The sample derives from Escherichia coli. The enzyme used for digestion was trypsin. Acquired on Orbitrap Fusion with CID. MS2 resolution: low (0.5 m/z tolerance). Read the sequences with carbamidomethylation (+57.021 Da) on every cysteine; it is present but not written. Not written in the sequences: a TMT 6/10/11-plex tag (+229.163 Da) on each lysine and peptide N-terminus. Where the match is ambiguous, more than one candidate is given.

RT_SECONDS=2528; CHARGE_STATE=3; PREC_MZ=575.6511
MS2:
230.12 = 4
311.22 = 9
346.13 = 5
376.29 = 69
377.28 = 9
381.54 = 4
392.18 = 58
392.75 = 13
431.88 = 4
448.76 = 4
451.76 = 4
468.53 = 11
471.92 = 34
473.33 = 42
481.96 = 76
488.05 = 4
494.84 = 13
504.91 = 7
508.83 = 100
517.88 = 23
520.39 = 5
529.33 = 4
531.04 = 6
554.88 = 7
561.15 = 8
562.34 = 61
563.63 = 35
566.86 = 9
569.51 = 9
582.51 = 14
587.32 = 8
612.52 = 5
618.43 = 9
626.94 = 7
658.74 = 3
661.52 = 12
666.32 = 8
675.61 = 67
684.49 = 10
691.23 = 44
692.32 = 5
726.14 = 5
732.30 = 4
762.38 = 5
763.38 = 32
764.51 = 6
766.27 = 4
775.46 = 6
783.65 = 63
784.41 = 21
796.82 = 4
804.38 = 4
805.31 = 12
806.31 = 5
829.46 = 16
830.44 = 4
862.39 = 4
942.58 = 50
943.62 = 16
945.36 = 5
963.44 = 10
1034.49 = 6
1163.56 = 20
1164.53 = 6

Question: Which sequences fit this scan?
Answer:
  AEVFEGTAEWK, 99%

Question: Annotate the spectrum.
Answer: 376.29 = y1, 562.34 = y2, 691.23 = y3, 762.38 = y4, 529.33 = b3, 805.31 = b5, 862.39 = b6, 431.88 = b6 2+, 963.44 = b7, 481.96 = b7 2+, 1034.49 = b8, 517.88 = b8 2+, 1163.56 = b9, 582.51 = b9 2+, 675.61 = b10 2+, 451.76 = y6-H2O 2+, 473.33 = b7-H2O 2+, 508.83 = b8-H2O 2+, 666.32 = b10-H2O 2+, 377.28 = y1 iso1, 692.32 = y3 iso1, 806.31 = b5 iso1, 1164.53 = b9 iso1

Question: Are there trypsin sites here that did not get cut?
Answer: Zero missed sites.